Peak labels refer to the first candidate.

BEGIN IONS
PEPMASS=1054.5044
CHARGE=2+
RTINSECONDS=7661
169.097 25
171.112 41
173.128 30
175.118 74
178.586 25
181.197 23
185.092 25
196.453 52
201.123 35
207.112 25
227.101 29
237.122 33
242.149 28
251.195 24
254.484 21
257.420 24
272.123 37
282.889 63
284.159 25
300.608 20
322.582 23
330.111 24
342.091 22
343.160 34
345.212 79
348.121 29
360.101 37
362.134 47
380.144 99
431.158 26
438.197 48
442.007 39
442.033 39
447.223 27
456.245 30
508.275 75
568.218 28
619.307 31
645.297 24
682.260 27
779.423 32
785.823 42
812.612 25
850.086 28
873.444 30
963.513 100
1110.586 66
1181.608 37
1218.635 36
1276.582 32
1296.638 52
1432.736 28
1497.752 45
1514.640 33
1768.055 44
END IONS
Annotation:
ion	m/z
y3 +PTK	345.212
y4 +Y	508.275
y7 +SAI	779.423
y9 +PS	963.513
y10 +F	1110.586
y11 +A	1181.608
y12 +D	1296.638
b3 +YTD	380.144
b3-H2O	362.134
a2	237.122
int(PSS)	272.123
int(TDM-H2O)	330.111
int(PSSA)	343.160
int(TDM)	348.121
int(LDAF)	447.223
int(PSSAI)	456.245
int(PSSAIY)	619.307
First choice: YTDMTSLDAFPSSAIYPTK
Chance of being right: 90%
Monoisotopic mass: 2106.9820 Da | Precursor error: +5.8 ppm | From protein: DNA replication licensing factor MCM3 (MCM3, A0A671WTF9) | Location: 161-179 | Species: Sparus aurata | Residues whose order the peaks leave open: Y1-D3, M4-L7, P11-S12, S13-I15, P17-K19

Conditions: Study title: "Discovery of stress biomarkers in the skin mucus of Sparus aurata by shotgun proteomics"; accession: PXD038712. Sample organism: Sparus aurata. The sample: material: skin mucus; treatment: repeated net-handling. The peptides result from digestion with trypsin. Data acquired on Q Exactive.